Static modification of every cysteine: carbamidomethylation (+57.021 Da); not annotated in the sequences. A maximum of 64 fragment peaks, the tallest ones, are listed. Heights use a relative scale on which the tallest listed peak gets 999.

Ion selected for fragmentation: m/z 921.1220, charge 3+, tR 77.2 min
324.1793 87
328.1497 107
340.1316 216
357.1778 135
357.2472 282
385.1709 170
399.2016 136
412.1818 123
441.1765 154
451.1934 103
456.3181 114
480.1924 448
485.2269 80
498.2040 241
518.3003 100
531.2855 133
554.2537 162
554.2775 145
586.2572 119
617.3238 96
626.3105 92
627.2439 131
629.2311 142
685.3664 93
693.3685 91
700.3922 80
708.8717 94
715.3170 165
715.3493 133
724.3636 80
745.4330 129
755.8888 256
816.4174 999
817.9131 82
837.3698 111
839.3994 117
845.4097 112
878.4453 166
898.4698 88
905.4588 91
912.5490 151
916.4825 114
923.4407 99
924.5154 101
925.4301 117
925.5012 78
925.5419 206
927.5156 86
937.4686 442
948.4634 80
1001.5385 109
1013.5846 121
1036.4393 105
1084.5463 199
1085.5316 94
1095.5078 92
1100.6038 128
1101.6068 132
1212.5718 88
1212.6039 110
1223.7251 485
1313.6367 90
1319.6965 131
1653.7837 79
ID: LLSSSFPNMTAAEVTQFVNGLYESR
Certainty: 90%
Not ruled out: none
Modifications: none; Calculated monoisotopic mass: 2760.3429 Da; Mass error: +0.5 ppm; Neutral mass: 2760.344 Da; Residues whose order the peaks leave open: L1-V14, V18-N19, G20-L21, Y22-R25
Identified fragments: 554.25 [y4], 617.32 [b6-H2O], 724.36 [y6], 937.47 [y8], 1084.55 [y9], 1212.60 [y10], 1313.64 [y11]

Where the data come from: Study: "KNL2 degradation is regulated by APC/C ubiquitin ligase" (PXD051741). The sample derives from Arabidopsis thaliana. Sample details: extract: IgG bead affinity purification, in-gel tryptic digest. Proteolysis was carried out with trypsin. Note that the instrument was maXis.